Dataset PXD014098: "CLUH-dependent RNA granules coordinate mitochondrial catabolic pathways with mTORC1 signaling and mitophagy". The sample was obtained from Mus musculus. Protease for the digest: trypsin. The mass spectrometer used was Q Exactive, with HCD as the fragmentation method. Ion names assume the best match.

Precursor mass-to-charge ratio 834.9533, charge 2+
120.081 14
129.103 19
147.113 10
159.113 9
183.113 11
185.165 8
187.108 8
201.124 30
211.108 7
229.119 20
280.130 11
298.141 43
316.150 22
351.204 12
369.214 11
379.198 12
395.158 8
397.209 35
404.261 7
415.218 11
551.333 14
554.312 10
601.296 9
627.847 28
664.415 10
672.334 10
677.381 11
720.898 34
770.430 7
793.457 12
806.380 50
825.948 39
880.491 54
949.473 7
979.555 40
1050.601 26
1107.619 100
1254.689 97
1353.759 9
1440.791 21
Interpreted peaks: 147.113 [y1], 404.261 [y3], 551.333 [y4], 664.415 [y5], 793.457 [y6], 880.491 [y7], 979.555 [y8], 1050.601 [y9], 1107.619 [y10], 554.312 [y10^2+], 1254.689 [y11], 627.847 [y11^2+], 1353.759 [y12], 677.381 [y12^2+], 1440.791 [y13], 720.898 [y13^2+], 770.430 [y14^2+], 229.119 [b2], 316.150 [b3], 415.218 [b4], 129.103 [y1-H2O], 211.108 [b2-H2O], 298.141 [b3-H2O], 397.209 [b4-H2O], 601.296 [b6-H2O], 672.334 [b7-H2O], 201.124 [a2], 825.948 [parent-H2O^2+], 159.113 [internal VS-CO], 187.108 [internal VS], 120.081 [F immonium]
Ranking:
* EVSVFGAVSELFTRK | confident, 99%
PTMs: none; Cleavages seen: 13 of 14; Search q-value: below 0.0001; Protein match: Hydroxymethylglutaryl-CoA lyase, mitochondrial (Hmgcl, P38060); Protein's organism: Mus musculus; Observed mass: 1667.892 Da